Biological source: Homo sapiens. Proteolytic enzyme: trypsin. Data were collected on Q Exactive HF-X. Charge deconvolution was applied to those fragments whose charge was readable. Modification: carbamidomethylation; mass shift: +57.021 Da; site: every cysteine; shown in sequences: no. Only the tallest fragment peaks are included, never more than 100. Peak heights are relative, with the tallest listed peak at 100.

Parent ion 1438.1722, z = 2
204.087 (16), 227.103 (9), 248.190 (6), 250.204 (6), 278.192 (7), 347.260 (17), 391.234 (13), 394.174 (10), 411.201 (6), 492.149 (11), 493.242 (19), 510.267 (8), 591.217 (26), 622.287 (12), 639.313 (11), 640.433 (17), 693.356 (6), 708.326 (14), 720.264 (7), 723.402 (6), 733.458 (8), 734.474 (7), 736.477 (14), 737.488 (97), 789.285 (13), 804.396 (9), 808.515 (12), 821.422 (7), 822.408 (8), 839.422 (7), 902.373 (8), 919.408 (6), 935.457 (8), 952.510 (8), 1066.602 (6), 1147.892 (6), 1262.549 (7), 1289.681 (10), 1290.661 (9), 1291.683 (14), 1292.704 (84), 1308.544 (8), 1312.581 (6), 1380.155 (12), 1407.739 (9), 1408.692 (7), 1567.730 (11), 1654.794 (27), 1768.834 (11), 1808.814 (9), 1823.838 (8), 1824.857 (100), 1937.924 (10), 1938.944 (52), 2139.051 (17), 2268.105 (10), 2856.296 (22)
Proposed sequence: QS[+79.9663]VNVESILGNSCDPEEEAPPPVPVK[+4.0251] (0.99)
Molecular formula: C119H188[2H]4N31O47PS
Calculated monoisotopic mass: 2874.3296 Da
Intensity explained: 55%
Protein: Phosphoprotein associated with glycosphingolipid-enriched microdomains 1 (PAG1, Q9NWQ8)
Peak identities: internal PE = 227.103, y2 = 250.204, y3 = 347.260, internal PPPV = 391.234, b4-H3PO4 = 411.201, b4-NH3 = 492.149, b5-H3PO4 = 510.267, b5-NH3 = 591.217, b6-H3PO4 = 639.313, y6 = 640.433, b6-NH3 = 720.264, y7 = 737.488, y8 = 808.515, b8-H3PO4 = 839.422, b8-H2O = 919.408, b9-H3PO4 = 952.510, y10 = 1066.602, y24 2+ = 1290.661, y12 = 1292.704, y13 = 1407.739, y15 = 1654.794, y16 = 1768.834, y17-NH3 = 1808.814, y18 = 1938.944, y20 = 2139.051, y21 = 2268.105